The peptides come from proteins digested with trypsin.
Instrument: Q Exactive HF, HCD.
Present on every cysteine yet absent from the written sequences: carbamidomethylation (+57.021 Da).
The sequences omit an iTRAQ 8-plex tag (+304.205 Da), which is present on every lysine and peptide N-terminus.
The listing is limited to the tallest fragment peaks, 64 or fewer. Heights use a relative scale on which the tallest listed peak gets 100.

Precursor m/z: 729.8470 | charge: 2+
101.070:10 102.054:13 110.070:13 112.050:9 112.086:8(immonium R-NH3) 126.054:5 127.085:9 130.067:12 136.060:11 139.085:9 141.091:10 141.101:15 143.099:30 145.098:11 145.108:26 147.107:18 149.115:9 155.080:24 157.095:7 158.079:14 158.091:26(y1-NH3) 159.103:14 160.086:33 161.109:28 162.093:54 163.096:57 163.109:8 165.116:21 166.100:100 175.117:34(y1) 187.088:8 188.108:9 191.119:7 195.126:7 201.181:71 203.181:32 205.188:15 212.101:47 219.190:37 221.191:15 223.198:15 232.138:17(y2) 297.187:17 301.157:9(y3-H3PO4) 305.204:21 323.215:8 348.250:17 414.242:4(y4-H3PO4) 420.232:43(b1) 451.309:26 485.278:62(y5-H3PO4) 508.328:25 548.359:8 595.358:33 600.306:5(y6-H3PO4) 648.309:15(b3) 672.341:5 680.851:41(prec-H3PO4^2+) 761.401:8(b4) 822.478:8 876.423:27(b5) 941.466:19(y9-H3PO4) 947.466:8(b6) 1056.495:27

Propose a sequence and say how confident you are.
DNNLDALS(ph)GR - secure

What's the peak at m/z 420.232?
The peak at m/z 420.232 is b1: the first residue (D), charge 1+.

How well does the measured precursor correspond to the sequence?
m/z calculated: 729.8482. Resulting error: -1.6 ppm.

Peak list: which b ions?
b1, b3, b4, b5 and b6.

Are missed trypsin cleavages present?
None were missed.